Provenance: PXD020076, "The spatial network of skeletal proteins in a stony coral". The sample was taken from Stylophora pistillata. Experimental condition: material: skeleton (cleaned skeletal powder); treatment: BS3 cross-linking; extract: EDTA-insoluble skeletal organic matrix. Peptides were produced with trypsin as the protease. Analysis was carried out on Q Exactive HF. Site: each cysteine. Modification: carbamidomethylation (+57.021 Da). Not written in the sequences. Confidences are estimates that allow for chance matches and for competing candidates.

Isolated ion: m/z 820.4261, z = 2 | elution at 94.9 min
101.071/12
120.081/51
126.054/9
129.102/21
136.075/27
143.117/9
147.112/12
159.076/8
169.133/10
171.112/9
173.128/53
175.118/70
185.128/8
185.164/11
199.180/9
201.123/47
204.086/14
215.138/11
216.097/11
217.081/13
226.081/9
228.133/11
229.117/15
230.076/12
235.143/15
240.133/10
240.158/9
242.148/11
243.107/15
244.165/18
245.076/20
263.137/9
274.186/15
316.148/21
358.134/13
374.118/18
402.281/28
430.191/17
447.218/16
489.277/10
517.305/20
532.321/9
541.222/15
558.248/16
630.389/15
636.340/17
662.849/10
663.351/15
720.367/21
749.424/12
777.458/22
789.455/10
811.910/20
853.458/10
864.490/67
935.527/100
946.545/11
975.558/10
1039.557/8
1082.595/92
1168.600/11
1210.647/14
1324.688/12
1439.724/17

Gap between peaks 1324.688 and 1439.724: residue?
The gap is 115.036, which matches asparagine (N) with deamidation, residue mass 115.027.

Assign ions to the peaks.
175.118,y1 +R
274.186,y2 +V
402.281,y3 +K
517.305,y4 +D
630.389,y5 +I
777.458,y6 +F
864.490,y7 +S
935.527,y8 +A
1082.595,y9 +F
1210.647,y10 +Q
1324.688,y11 +N
662.849,y11 2+
1439.724,y12 +N(+0.98)
720.367,y12 2+
201.123,b2 +SL
316.148,b3 +N(+0.98)
430.191,b4 +N
558.248,b5 +Q
541.222,b5-NH3
173.128,a2
811.910,prec-NH3 2+
159.076,int(AS)
229.117,int(LN(+0.98))
230.076,int(N(+0.98)N)
243.107,int(NQ)
358.134,int(N(+0.98)NQ)
101.071,immonium Q
120.081,immonium F
663.351,y11 2+ 13C

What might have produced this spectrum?
SLN(+0.98)NQFASFIDKVR
Chance of being right: 0.99

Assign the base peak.
m/z: 935.527 | Ion: y8 | Description: the last 8 residues (ASFIDKVR), charge 1+

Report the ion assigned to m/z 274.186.
At m/z 274.186 the ion is y2, which denotes the last 2 residues (VR), charge 1+.